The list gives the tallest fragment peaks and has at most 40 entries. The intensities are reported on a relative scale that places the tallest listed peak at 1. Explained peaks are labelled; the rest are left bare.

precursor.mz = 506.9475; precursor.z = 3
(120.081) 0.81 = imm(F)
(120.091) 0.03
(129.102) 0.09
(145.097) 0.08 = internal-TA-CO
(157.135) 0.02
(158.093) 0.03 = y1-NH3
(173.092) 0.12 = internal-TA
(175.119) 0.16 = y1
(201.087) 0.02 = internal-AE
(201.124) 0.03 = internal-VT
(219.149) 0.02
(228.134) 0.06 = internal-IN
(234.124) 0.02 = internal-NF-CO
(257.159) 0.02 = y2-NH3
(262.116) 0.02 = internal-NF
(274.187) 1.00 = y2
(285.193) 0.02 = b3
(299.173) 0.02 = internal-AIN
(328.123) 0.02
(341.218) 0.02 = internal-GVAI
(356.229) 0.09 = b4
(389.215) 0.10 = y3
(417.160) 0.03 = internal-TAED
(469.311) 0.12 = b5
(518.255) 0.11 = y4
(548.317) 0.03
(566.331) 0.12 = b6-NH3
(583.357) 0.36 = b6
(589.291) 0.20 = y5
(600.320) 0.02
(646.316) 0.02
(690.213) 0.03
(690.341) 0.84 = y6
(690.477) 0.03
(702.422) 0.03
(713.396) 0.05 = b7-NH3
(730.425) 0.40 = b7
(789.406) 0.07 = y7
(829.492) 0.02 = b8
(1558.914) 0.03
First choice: KGVAINFVTAEDVR
Confidence: 99%
Could also be: none in contention
Formula: C67H111N19O21
Precursor mass error: +0.3 ppm
Explained intensity: 94%
Bonds covered: 11 of 13
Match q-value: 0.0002
Source protein: ATP-dependent RNA helicase eIF4A (BJF96_g2161, A0A2J8CBQ1)
Measured neutral mass: 1517.821 Da
Order taken from the database: K1-V3

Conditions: The analysed material came from Verticillium dahliae JR2. Sample conditions: strain: JR2; material: mycelium; medium: potato dextrose medium; time: 5 days growth; extract: GFP-Trap pull-down eluate. The proteins had been digested by trypsin. For these measurements the instrument was Q Exactive HF. Charge deconvolution was applied to those fragments whose charge was readable.